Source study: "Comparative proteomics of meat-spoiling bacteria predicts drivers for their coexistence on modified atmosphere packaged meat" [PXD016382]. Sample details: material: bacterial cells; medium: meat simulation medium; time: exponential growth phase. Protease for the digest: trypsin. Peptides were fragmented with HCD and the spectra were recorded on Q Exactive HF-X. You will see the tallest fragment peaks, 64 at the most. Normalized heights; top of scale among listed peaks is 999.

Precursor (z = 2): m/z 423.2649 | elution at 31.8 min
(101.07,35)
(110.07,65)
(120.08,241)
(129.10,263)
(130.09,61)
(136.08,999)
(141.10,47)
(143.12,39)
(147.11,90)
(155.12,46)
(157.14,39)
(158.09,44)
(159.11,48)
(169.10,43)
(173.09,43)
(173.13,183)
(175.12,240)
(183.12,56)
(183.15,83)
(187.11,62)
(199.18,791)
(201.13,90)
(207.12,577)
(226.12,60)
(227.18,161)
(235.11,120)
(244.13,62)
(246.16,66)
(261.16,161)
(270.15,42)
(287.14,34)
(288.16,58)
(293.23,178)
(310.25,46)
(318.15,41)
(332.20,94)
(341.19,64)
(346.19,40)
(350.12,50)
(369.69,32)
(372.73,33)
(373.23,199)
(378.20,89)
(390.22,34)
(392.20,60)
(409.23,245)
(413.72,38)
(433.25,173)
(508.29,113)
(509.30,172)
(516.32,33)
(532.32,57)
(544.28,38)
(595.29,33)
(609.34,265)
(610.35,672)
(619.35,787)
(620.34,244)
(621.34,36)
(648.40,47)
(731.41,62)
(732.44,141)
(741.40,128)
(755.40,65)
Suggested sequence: IISVTANK
Estimated confidence: confident
PTMs: none | Calculated monoisotopic mass: 844.5018 Da | Mass error: +15.9 ppm | Intensity explained: 32% | Cleavages seen: 7 of 7 | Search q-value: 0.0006 | Source protein: Lysin (C122C_1917, A0ABM9UYV9) | Protein positions: 651-658 | Protein's organism: Leuconostoc gasicomitatum | Observed mass: 844.515 Da
Matched peaks:
129.10 → y1-H2O
130.09 → y1-NH3
147.11 → y1
199.18 → a2
227.18 → b2
244.13 → y2-NH3
261.16 → y2
270.15 → int SVT-H2O
287.14 → int TAN
288.16 → int SVT
332.20 → y3
433.25 → y4
532.32 → y5
619.35 → y6
732.44 → y7